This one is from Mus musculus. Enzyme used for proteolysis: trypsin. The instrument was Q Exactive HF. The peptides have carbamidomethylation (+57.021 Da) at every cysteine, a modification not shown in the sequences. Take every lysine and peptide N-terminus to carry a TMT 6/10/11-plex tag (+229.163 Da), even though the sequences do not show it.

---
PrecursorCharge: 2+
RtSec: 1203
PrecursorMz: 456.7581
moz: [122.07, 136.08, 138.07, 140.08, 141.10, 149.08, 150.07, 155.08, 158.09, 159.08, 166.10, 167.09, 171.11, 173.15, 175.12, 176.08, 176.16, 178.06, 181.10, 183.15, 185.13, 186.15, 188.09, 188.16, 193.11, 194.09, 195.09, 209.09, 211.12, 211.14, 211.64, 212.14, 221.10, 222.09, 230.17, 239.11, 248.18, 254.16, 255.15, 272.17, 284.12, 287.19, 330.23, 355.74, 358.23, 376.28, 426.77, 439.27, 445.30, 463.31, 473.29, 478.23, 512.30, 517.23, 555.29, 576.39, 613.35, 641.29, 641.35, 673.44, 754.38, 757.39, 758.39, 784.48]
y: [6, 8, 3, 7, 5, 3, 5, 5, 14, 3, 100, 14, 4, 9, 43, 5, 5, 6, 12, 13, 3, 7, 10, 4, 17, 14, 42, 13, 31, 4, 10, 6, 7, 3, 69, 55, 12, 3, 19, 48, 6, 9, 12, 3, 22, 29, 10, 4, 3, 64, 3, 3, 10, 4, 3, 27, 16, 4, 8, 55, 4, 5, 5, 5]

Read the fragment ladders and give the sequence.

With a charge of 2+, the precursor at m/z 456.7581 amounts to 911.502 Da as a neutral molecule.

y series, read from the C-terminus, beginning at water plus a proton (19.018):
y1 175.12: +156.10 = R
y2 272.17: +97.05 = P
y ion 555.29: +283.12 = maybe P + W; order not shown
From the final y ion to the whole peptide (MH+): 357.22 = maybe Q, or A + G, after taking off the terminal +229.16; order not shown

b ladder as read from the N-terminus, with a proton (1.007) as the base:
b1 287.19: +286.18 = G with the terminal +229.16
b2 358.23: +71.04 = A
b4 512.30: +154.07 = maybe G + P; order not shown
b5 641.35: +129.05 = E
Subtract the last b ion from the whole peptide (MH+, less water): 253.15 = maybe P + R; order not shown

These singly charged ions give only part of the sequence: GA<154.07>EPR.

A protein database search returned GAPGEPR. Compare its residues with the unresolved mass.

The gap of 154.07 is PG, calculated 154.074.
The whole peptide comes to 911.503 Da, against 911.502 measured.

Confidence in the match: fairly confident, 95%
Ion assignments: 158.09 is y1-NH3+, 175.12 is y1+, 230.17 is cleaved tag, 254.16 is y2-H2O+, 255.15 is y2-NH3+, 272.17 is y2+, 287.19 is b1+, 330.23 is a2+, 358.23 is b2+, 512.30 is b4+, 555.29 is y5+, 613.35 is a5+, 641.35 is b5+